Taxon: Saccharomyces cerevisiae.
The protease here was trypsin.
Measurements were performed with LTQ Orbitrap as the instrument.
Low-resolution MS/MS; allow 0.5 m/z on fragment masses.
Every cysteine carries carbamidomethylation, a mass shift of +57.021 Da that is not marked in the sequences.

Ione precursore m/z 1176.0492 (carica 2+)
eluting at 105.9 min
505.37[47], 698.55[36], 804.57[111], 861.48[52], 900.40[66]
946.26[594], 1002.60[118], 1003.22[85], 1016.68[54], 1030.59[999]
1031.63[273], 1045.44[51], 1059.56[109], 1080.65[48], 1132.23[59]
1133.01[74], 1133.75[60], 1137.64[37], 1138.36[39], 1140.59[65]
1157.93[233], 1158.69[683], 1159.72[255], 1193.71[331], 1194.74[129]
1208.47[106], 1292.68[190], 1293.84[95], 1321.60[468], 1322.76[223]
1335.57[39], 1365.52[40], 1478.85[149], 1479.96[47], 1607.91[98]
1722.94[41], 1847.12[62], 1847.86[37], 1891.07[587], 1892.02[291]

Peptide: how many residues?
Peptide length = 19 residues.

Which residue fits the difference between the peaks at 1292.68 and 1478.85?
Taking the difference yields 186.17, in agreement with tryptophan (W), residue mass 186.08.

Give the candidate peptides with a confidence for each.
{"FAEIPADEWVYPEWIDENK": "99%"}

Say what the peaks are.
1030.59 is y8, 1158.69 is b10, 946.26 is y15^2, 1891.07 is y15, 1321.60 is b11, 1193.71 is y9, 1892.02 is y15 13C, 1031.63 is y8 13C, 1159.72 is b10 13C, 1322.76 is b11 13C, 1292.68 is y10, 1478.85 is y11, 1194.74 is y9 13C, 1002.60 is y16^2, 804.57 is y6, 1059.56 is b9, 1607.91 is y12, 1293.84 is y10 13C, 1140.59 is b10-H2O, 1847.12 is b15, 505.37 is y4, 1479.96 is y11 13C, 1722.94 is y13